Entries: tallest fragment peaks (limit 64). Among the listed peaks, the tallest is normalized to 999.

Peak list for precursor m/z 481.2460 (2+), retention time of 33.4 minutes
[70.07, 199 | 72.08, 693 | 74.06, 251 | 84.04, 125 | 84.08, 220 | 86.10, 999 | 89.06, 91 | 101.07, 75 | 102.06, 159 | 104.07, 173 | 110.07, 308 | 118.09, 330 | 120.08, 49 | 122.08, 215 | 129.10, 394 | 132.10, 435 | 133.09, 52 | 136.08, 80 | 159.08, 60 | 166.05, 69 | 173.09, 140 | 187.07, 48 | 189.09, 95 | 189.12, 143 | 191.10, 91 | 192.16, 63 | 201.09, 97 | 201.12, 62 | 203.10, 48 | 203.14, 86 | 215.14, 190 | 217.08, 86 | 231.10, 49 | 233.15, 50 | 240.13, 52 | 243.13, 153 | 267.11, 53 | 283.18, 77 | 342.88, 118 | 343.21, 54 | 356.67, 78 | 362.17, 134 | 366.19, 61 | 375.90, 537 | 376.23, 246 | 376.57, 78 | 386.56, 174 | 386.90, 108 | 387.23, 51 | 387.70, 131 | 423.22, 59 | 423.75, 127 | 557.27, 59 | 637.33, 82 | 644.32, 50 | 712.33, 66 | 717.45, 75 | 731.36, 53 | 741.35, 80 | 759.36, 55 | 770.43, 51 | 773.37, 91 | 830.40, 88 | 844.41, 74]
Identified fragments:
y1 118.09
y2 189.12
b2 217.08
b6 644.32
b7 773.37
b8 844.41
a2 189.09
immonium V 72.08
immonium E-18 84.04
immonium K-17 84.08
immonium E 102.06
ID: SEKAVEEAV
Certainty: fairly high, 85%
Runners-up: DTEKGLEAV (very low, 10%)
Modified residues: none
Chemical formula: C40H68N10O17
Bond coverage: 4 of 8
Protein: Coiled-coil domain-containing protein 91 (CCDC91, Q7Z6B0)
Location: 381-389
Taxon: Homo sapiens
Neutral mass: 960.477 Da
Residues whose order the peaks leave open: S1-E2, K3-E6

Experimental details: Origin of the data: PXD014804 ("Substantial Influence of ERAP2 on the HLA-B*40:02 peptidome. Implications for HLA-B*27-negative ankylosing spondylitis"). Sample: Homo sapiens. Recorded for this sample: strain: HMy2.C1R transfected with HLA-B*40:02; material: B lymphoblastoid cells; extract: HLA class I-bound peptides (W6/32 immunoaffinity, acid elution). The peptides were analyzed without enzymatic digestion. Instrument: Q Exactive (fragmentation by HCD).